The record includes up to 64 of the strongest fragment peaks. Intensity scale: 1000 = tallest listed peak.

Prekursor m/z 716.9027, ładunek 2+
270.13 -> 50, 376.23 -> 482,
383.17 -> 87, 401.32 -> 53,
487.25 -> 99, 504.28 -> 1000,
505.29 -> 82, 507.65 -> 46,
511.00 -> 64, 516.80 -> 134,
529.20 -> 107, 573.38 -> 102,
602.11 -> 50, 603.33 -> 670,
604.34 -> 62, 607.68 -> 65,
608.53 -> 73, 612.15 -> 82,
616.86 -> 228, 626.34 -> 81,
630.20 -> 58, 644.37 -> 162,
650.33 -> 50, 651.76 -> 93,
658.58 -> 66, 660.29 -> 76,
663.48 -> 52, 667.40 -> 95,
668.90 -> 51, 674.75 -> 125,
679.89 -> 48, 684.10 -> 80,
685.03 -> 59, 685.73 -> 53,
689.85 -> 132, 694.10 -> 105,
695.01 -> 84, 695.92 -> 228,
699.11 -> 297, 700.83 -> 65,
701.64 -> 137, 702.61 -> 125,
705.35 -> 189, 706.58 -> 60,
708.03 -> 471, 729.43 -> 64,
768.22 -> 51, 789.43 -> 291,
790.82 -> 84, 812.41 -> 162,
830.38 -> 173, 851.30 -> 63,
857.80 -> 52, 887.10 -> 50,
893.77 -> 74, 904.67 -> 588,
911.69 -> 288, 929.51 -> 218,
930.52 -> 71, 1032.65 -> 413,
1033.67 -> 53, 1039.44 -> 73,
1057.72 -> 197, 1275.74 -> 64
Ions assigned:
270.13,b3-H2O
376.23,y1
383.17,b4-H2O
401.32,b4
487.25,y2-NH3
504.28,y2
505.29,y2+i
516.80,y6²⁺
529.20,b5
573.38,y7²⁺
603.33,y3
604.34,y3+i
616.86,y8²⁺
626.34,b6-H2O
644.37,b6
667.40,y9²⁺
708.03,parent-H2O²⁺
789.43,y4
812.41,b7-H2O
830.38,b7
904.67,y5
929.51,b8
930.52,b8+i
1032.65,y6
1033.67,y6+i
1039.44,b9-H2O
1057.72,b9
Suggested sequence: VTSIQDWVQK[TMT6plex]
Assignment confidence: near certain, 99%
Modified residues: a TMT 6/10/11-plex tag on K10 | Molecular formula: C62[13C]4H106N15[15N]O19 | Theoretical neutral mass: 1431.7925 Da | Mass error: -1.1 ppm | Protein: Haptoglobin (HP, P00738) | Residues: 392-401 | Protein's organism: Homo sapiens | Neutral mass: 1431.791 Da | Residues whose order the peaks leave open: none

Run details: The sample was prepared from Homo sapiens. Recorded for this sample: material: bronchoalveolar lavage fluid supernatant; mixed groups: active TB pretreatment and end of treatment in one TMT set; extract: albumin and IgG depleted, C18 StageTip fractionated peptides; fraction: fraction 7. The digesting enzyme was trypsin. Acquired on Orbitrap Fusion Lumos with CID. Expect fragment mass errors of up to 0.5 m/z.